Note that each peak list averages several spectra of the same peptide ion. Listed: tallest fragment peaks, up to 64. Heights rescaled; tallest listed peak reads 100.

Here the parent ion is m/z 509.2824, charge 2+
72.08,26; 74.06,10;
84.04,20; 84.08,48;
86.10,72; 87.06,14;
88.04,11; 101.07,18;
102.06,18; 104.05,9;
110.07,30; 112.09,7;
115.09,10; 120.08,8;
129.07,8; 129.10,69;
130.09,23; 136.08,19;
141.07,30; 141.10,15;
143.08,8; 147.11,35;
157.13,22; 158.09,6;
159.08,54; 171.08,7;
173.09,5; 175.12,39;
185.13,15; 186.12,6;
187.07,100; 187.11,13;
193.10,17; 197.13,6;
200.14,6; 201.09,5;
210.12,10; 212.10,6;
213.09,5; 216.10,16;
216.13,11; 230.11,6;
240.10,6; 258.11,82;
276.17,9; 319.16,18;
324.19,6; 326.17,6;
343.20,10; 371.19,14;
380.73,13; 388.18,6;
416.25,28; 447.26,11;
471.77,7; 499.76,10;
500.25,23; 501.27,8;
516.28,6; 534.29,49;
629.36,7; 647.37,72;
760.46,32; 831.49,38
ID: GEALLSKGDK
Confidence in the match: very high
Molecular formula: C43H76N12O16 | Explained intensity: 70% | Bonds covered: 7 of 9 | Protein match: Ancillary SecYEG translocon subunit (yfgM, P76576) | Organism: Escherichia coli | Residues the ladder does not order: G1-E2, G8-D9
Fragment assignments: {"immonium E-H2O": 84.04, "immonium K-NH3": 84.08, "immonium L/I": 86.10, "immonium D": 88.04, "immonium E": 102.06, "y1-H2O": 129.10, "y1-NH3": 130.09, "y1": 147.11, "int AL-CO": 157.13, "a2": 159.08, "int EA-CO": 173.09, "int AL": 185.13, "int KG": 186.12, "b2": 187.07, "int EA": 201.09, "int SK": 216.13, "a3": 230.11, "b3-H2O": 240.10, "b3": 258.11, "y3": 319.16, "y6^2+": 324.19, "a4": 343.20, "b4": 371.19, "y7^2+": 380.73, "int SKGD": 388.18, "y8^2+": 416.25, "y4": 447.26, "y9-H2O^2+": 471.77, "y5-H2O": 516.28, "y5": 534.29, "y6-H2O": 629.36, "y6": 647.37, "y7": 760.46, "y8": 831.49}

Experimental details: The sample material stems from Escherichia coli. The spectra were recorded with HCD fragmentation.